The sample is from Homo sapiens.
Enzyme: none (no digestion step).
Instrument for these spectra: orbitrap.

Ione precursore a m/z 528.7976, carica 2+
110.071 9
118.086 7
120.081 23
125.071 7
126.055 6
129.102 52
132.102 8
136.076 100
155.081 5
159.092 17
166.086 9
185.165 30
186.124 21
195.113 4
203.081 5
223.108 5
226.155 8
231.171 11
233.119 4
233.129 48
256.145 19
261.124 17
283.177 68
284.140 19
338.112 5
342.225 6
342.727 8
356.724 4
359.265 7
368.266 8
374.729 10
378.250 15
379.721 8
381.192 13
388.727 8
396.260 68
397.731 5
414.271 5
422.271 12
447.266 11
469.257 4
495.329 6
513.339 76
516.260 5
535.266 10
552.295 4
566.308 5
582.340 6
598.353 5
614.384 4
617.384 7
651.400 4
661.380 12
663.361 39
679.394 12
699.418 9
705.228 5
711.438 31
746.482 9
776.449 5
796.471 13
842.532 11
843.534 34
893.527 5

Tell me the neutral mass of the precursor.
Neutral mass = 2 × (m/z − 1.00728) = 1055.581 Da.

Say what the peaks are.
y1 +V	118.086
y2 +I	231.171
y3 +K	359.265
y5 +PG	513.339
y6 +W	699.418
y7 +P	796.471
y8 +P	893.527
y8(2+)	447.266
b2 +YP	261.124
a2	233.129
PGK internal	283.177
PPW internal	381.192
PGKI internal	396.260
WPGK internal	469.257
PPWPG internal	535.266
PWPGK internal	566.308
PPWPGK internal	663.361
PWPGKI internal	679.394
imm. Y	136.076
imm. W	159.092

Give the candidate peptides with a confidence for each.
1) YPPWPGKIV - almost certain

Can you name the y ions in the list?
y1, y2, y3, y5, y6, y7 and y8.

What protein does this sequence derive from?
Cytokine-like nuclear factor N-PAC (GLYR1, Q49A26), residues 19 to 27.